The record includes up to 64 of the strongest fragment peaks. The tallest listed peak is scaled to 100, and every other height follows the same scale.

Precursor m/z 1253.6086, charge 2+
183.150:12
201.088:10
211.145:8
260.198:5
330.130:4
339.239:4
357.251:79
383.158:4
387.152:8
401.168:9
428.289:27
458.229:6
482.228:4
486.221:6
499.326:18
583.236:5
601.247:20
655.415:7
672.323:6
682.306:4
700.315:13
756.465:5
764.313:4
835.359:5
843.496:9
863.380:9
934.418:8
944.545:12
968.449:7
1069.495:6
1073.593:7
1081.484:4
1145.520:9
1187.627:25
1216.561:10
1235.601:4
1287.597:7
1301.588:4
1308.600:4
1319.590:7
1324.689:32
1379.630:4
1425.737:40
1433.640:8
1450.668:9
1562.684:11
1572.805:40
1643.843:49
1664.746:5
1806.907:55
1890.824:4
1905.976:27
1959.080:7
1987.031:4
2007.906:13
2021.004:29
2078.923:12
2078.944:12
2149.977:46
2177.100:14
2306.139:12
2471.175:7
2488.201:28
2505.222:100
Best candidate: AEEGVDVYAFTHNETSTGVAAPIK [99%]
Chemical formula: C110H168N28O39
Monoisotopic mass: 2505.2023 Da
Precursor mass error: +0.1 ppm
Explained intensity: 75%
Cleavages seen: 20 of 23
Protein match: Phosphoserine aminotransferase (serC2, A0ABY3Z034)
Location: 135-158
Residues the ladder does not order: A1-E2, G18-V19, I23-K24
Assigned peaks: 260.198 [y2], 357.251 [y3], 428.289 [y4], 499.326 [y5], 655.415 [y7], 756.465 [y8], 843.496 [y9], 944.545 [y10], 1073.593 [y11], 1187.627 [y12], 1324.689 [y13], 1425.737 [y14], 1572.805 [y15], 1643.843 [y16], 1806.907 [y17], 1905.976 [y18], 2021.004 [y19], 2177.100 [y21], 2306.139 [y22], 201.088 [b2], 330.130 [b3], 387.152 [b4], 486.221 [b5], 601.247 [b6], 700.315 [b7], 863.380 [b8], 934.418 [b9], 1081.484 [b10], 1319.590 [b12], 1433.640 [b13], 1562.684 [b14], 2007.906 [b19], 2078.923 [b20], 2149.977 [b21], 339.239 [y3-H2O], 583.236 [b6-H2O], 682.306 [b7-H2O], 1301.588 [b12-H2O], 1890.824 [b18-H2O], 458.229 [a5], 672.323 [a7], 183.150 [internal PI-CO], 211.145 [internal PI], 401.168 [internal EGVD]

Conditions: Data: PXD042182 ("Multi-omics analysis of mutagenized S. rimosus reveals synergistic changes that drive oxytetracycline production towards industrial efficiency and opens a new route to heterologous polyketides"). The specimen is from Streptomyces rimosus subsp. rimosus. Recorded for this sample: material: cells. Proteins were subjected to digestion with trypsin. The instrument was Q Exactive HF. The peak lists were processed by MaxQuant, which moves fragments of known charge to their 1+ m/z.